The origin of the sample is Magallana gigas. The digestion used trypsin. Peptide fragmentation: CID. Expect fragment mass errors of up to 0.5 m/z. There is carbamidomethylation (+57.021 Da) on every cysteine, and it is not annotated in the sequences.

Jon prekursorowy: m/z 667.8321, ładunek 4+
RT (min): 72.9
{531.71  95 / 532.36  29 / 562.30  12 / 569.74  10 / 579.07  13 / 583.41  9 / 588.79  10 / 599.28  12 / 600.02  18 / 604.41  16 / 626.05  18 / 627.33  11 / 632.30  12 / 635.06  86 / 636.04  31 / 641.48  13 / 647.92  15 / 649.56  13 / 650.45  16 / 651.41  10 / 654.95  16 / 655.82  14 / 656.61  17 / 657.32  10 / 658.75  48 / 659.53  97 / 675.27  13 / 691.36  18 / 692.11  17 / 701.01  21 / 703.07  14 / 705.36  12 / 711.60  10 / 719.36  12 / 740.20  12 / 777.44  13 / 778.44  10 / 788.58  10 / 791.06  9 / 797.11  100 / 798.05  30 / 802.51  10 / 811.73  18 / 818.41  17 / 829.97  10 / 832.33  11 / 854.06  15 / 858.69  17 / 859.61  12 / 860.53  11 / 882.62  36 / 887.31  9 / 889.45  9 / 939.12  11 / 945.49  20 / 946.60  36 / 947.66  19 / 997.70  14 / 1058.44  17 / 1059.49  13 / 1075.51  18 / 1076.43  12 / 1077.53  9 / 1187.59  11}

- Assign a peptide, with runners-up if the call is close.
  FASQQLTEGNPNIADLSDTHRPTR [firm, 99%]

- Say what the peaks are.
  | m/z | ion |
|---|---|
| 531.71 | y14(3+) |
| 562.30 | b5 |
| 657.32 | b6-H2O |
| 675.27 | b6 |
| 691.36 | y12(2+) |
| 701.01 | b13(2+) |
| 797.11 | y14(2+) |
| 854.06 | y15(2+) |
| 882.62 | y16(2+) or y7 |
| 997.70 | y18(2+) |
| 1058.44 | b10-H2O |
| 1059.49 | b10-H2O iso1 |

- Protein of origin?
  Mitochondria-eating protein C-terminal domain-containing protein (CGI_10011344, K1Q868), residues 946 to 969 (not unique: other genes encoding it, 6).

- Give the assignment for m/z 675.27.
  The peak at m/z 675.27 belongs to b6, i.e. the first 6 residues (FASQQL), charge 1+.

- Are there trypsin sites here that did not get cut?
  No.

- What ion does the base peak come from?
  You are looking at y14(2+) at m/z 797.11, which corresponds to the last 14 residues (PNIADLSDTHRPTR), charge 2+.